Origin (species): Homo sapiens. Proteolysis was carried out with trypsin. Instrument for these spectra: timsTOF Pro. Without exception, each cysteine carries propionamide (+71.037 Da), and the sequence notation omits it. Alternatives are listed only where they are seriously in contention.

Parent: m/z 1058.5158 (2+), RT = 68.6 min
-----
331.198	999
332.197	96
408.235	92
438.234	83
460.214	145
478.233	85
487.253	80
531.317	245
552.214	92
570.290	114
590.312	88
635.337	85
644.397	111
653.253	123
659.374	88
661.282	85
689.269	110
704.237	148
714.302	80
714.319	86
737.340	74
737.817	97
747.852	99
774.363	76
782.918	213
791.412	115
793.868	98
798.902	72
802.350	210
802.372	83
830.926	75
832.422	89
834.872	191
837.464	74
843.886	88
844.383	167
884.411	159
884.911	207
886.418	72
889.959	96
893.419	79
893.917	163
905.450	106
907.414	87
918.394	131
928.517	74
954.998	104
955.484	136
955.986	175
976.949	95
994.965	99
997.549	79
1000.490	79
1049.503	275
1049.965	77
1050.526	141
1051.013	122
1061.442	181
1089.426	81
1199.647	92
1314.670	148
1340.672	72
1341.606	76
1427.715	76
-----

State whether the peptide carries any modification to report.
No modifications to list.

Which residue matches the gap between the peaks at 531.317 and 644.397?
The match is leucine or isoleucine (L/I): gap 113.080, residue mass 113.084.

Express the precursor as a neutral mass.
2115.017 Da. Working: subtract the proton mass 1.00728 from the m/z, then multiply by 2.

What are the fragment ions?
y3 +PSK at 331.198, y5 +TV at 531.317, y6 +L at 644.397, y8 +FH at 928.517, y11 +GDV at 1199.647, y12 +D at 1314.670, y14++ +HL at 782.918, y16++ +VD at 889.959, b4 at 552.214, b5 +H at 689.269, b6 +L at 802.350, b9 +DGD at 1089.426, b14++ at 843.886, b15++ +V at 893.419, b14-H2O++ at 834.872, b15-H2O++ at 884.411, a5 at 661.282, a6 at 774.363, a9 at 1061.442, precursor-H2O++ at 1049.503, b14++ M+1 at 844.383, b15-H2O++ M+1 at 884.911, b15++ M+1 at 893.917

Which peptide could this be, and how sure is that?
CYVDHLDGDVFHLTVPSK - high, 99%